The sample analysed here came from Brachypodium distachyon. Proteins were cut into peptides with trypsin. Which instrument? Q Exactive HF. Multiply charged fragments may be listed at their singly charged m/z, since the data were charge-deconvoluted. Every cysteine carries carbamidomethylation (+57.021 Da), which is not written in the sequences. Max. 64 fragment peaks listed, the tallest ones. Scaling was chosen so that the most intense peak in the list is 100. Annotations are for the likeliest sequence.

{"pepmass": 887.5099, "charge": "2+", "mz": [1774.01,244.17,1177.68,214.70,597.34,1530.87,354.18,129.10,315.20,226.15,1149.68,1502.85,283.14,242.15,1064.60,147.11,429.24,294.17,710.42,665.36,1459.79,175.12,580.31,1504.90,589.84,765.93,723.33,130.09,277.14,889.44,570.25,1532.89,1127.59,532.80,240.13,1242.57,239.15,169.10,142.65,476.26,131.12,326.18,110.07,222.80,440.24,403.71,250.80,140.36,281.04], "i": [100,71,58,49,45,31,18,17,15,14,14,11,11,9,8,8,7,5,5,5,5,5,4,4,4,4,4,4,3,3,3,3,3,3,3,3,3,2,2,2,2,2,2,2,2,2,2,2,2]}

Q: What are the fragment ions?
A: 1774.01 = precursor; 244.17 = y2; 1177.68 = b10; 597.34 = y6; 1530.87 = b14; 354.18 = int. PANA; 129.10 = y1-H2O; 315.20 = y3; 226.15 = y2-H2O; 1502.85 = a14; 283.14 = int. PAN; 1064.60 = b9; 147.11 = y1; 429.24 = y4; 294.17 = b2; 710.42 = y7; 580.31 = y6-NH3; 765.93 = b14 2+; 130.09 = y1-NH3; 277.14 = b2-NH3; 532.80 = b9 2+; 169.10 = int. PA; 476.26 = b8 2+; 110.07 = imm H

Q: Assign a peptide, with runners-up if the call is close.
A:
* HRLGPNYLLLPANAPK (prob. 99%)

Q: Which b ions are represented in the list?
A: b2, b8, b9, b10 and b14.